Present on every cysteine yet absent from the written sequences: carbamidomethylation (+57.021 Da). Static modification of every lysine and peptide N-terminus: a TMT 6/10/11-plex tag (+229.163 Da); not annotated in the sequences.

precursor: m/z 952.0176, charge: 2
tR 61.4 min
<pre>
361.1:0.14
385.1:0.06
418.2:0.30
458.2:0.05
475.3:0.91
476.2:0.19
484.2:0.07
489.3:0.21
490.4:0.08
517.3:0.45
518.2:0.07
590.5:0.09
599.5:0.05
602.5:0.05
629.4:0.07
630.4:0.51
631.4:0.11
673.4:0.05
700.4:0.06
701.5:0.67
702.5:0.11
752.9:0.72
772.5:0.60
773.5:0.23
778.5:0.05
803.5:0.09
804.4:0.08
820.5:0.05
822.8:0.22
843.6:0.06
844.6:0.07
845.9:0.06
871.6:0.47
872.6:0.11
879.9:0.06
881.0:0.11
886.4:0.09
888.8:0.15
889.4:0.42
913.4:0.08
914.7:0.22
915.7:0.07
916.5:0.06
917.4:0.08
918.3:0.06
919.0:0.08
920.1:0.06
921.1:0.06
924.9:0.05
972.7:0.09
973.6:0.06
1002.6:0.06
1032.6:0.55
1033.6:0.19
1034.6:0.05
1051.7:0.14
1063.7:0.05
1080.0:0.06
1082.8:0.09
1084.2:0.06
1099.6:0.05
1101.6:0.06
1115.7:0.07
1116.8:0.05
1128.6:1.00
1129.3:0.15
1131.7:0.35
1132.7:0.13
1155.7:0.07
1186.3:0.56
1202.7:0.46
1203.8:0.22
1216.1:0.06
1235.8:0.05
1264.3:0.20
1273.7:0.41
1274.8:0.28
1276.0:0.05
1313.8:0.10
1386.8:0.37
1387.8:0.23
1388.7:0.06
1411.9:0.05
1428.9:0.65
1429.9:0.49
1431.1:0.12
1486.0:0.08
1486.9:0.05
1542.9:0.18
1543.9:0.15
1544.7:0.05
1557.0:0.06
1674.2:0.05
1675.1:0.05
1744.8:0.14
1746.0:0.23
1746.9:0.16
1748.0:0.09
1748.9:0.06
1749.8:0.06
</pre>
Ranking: {"MGVLAAVTQNVDGATAR": "confident, 99%"}
Chemical formula: C77[13C]4H140N23[15N]O26S
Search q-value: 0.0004
Protein: Translation initiation factor IF-2, chloroplastic (PECAL_3P20530, A0A8J2SKJ2)
Observed mass: 1902.021 Da
Order not fixed by the main ion series: G2-V3, N10-V11, G13-A14, T15-R17
Peak identities: b2 or y4 = 418.2 | y5-NH3 = 458.2 | y5 = 475.3 | y5 iso1 = 476.2 | a3 = 489.3 | b3 = 517.3 | b3 iso1 = 518.2 | y6 = 590.5 | a4 = 602.5 | b4 = 630.4 | b4 iso1 = 631.4 | a5 = 673.4 | b5 = 701.5 | b5 iso1 = 702.5 | b6 = 772.5 | b6 iso1 = 773.5 | y8 = 803.5 | a7 = 843.6 | b7 = 871.6 | b7 iso1 = 872.6 | y9-H2O = 913.4 | b8 = 972.7 | b8 iso1 = 973.6 | y10 = 1032.6 | y10 iso1 = 1033.6 | y11 = 1131.7 | y11 iso1 = 1132.7 | y12 = 1202.7 | y12 iso1 = 1203.8 | y13 = 1273.7 | y13 iso1 = 1274.8 | b11 = 1313.8 | y14 = 1386.8 | y14 iso1 = 1387.8 | b12-NH3 = 1411.9 | b12 = 1428.9 | b12 iso1 = 1429.9 | y16 = 1542.9 | y16 iso1 = 1543.9 | b14 = 1557.0

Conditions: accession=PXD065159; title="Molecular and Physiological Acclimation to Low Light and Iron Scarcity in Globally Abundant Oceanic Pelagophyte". organism=Pelagomonas calceolata. Conditions of this sample: strain: CCMP1756; material: cells; medium: Aquil synthetic seawater; mixed conditions: iron replete, deplete and resupply at high and low light, day and night, plus pooled reference; fraction: 9. Digestion enzyme: trypsin. Run on LTQ Orbitrap Velos, fragmented with CID. Fragment masses are of low resolution, good to about 0.5 m/z.